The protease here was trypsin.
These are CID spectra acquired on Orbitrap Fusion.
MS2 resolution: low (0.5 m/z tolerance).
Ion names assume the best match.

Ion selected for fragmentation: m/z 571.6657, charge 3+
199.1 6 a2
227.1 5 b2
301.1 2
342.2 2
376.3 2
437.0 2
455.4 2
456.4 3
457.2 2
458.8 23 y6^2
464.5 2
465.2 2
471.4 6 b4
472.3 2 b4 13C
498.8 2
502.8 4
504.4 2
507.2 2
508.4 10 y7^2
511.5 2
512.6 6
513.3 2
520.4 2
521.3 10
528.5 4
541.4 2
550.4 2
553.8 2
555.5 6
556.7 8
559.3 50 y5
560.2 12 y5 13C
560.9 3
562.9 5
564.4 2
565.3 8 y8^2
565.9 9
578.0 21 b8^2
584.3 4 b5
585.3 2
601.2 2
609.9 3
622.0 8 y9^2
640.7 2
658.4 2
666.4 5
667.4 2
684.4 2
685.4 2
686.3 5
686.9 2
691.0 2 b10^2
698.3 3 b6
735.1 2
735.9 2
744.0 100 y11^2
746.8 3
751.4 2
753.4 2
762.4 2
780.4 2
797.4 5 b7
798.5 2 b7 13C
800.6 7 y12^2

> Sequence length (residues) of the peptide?
Its length is 13 residues.

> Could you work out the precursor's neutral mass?
Result 1711.975 Da; calc: (m/z − 1.00728) × 3.

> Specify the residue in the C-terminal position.
Arginine (R).

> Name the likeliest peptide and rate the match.
IIDELNVK(+229.16)PEGTR
Chance of being right: 99%

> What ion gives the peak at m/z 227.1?
The peak at m/z 227.1 is the ion b2, which here means the first 2 residues (II), charge 1+.

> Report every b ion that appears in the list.
b2, b4, b5, b6, b7, b8 and b10.